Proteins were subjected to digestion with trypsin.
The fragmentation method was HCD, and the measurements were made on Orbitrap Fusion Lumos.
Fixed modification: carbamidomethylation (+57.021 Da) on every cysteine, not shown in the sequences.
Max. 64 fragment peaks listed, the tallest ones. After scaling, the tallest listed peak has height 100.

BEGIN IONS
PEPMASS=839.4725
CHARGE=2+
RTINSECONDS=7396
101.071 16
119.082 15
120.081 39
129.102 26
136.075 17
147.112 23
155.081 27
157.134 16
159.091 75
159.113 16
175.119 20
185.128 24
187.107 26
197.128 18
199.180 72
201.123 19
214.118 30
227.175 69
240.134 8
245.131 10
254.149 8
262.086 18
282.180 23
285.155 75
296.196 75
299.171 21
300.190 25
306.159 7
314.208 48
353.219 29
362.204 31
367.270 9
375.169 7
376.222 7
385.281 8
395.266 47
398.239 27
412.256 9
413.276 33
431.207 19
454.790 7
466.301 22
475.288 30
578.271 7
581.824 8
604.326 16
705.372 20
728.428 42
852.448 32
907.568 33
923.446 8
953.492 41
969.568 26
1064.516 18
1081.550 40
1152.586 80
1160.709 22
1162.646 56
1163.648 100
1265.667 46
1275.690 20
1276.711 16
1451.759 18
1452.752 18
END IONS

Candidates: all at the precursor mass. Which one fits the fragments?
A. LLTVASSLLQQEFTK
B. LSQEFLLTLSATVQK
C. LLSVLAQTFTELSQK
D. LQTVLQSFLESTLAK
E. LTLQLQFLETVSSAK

C

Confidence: confident
Assignments: 1152.586 = y10; 296.196 = b3-H2O; 199.180 = a2; 227.175 = b2; 314.208 = b3; 395.266 = b4-H2O; 1265.667 = y11; 953.492 = y8; 1081.550 = y9; 120.081 = immonium F; 413.276 = b4; 852.448 = y7; 362.204 = y3; 475.288 = y4; 187.107 = int. SV; 129.102 = y1-H2O; 300.190 = int. LSV; 185.128 = int. LA; 147.112 = y1; 282.180 = int. LSV-H2O; 705.372 = y6; 201.123 = int. LS; 1452.752 = y13 13C; 1064.516 = y9-NH3; 1451.759 = y13; 159.113 = int. SV-CO; 604.326 = y5; 101.071 = immonium Q; 157.134 = int. LA-CO; 412.256 = int. VLAQ; 385.281 = a4